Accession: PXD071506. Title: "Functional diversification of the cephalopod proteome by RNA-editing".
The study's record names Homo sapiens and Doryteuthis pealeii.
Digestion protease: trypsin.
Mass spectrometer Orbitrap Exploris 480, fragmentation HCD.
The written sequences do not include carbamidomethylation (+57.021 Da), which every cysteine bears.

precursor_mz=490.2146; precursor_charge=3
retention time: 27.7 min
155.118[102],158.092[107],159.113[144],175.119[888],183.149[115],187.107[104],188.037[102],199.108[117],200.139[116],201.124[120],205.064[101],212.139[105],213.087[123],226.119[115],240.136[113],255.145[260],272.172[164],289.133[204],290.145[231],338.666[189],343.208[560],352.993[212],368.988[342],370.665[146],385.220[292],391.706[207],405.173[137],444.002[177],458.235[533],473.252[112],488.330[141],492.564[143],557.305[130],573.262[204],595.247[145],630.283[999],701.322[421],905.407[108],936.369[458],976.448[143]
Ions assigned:
158.09 → y(1)-NH3
175.12 → y(1)
200.14 → KA internal
205.06 → b(2)
255.15 → y(2)-NH3
272.17 → y(2)
289.13 → CK internal
343.21 → y(3)
458.24 → y(4)
573.26 → y(5)
630.28 → y(6)
701.32 → y(7)
905.41 → y(9)
976.45 → y(10)
Peptide candidates: {"GM[Oxidation]CKAGFAGDDAPR": 0.99}
Mods: oxidation on M2
Monoisotopic mass: 1467.6235 Da
Cleavages seen: 10 of 13
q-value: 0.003
Residues the ladder does not order: G1-M2, C3-K4, G6-F7